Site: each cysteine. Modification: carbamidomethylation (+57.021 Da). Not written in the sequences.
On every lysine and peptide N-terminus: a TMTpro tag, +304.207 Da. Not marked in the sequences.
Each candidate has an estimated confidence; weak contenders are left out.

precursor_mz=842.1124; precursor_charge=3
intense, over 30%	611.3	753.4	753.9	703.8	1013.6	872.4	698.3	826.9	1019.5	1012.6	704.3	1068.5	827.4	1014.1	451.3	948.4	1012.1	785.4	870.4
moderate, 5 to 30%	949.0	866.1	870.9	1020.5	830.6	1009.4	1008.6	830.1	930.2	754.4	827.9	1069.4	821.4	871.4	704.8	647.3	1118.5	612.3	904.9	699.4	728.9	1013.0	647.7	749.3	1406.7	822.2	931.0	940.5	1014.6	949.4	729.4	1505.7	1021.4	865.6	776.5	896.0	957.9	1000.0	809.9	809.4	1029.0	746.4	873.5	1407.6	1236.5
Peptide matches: {"LFQQSCPAGLVFSSSCK": "very high"}
Modifications: only the fixed ones | Formula: C99[13C]14H180N24[15N]4O32S2 | Monoisotopic mass: 2523.3111 Da | Error: +1.7 ppm | Intensity explained: 51% | Bond coverage: 12 of 16 | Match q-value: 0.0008 | Residues the ladder does not order: L1-Q4, P7-A8
Ion assignments: 451.3 -> y1, 611.3 -> y2, 612.3 -> y2+i, 647.3 -> b9(2+), 698.3 -> y3, 699.4 -> y3+i, 703.8 -> b10(2+), 728.9 -> y11(2+), 753.4 -> b11(2+), 785.4 -> y4, 809.4 -> y12(2+), 821.4 -> b4, 826.9 -> b12(2+), 870.4 -> b13(2+), 872.4 -> y5, 873.5 -> y5+i, 904.9 -> b14-18(2+), 948.4 -> b15-18(2+), 957.9 -> b15(2+), 1019.5 -> y6, 1020.5 -> y6+i, 1068.5 -> b6, 1069.4 -> b6+i, 1118.5 -> y7, 1236.5 -> b8, 1406.7 -> b10, 1407.6 -> b10+i, 1505.7 -> b11

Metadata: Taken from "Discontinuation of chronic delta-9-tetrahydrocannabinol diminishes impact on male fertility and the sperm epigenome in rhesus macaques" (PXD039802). Species sampled: Macaca mulatta. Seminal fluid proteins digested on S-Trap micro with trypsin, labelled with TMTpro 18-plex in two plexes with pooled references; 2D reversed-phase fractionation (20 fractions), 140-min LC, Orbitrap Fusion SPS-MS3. Sample conditions: run type: fraction series; material: seminal fluid; mixed conditions: pre-THC, moderate THC, heavy THC and post-discontinuation samples plus pooled reference. Proteins were proteolysed with trypsin. MS instrument: Orbitrap Fusion. Fragment m/z values are accurate only to about 0.5.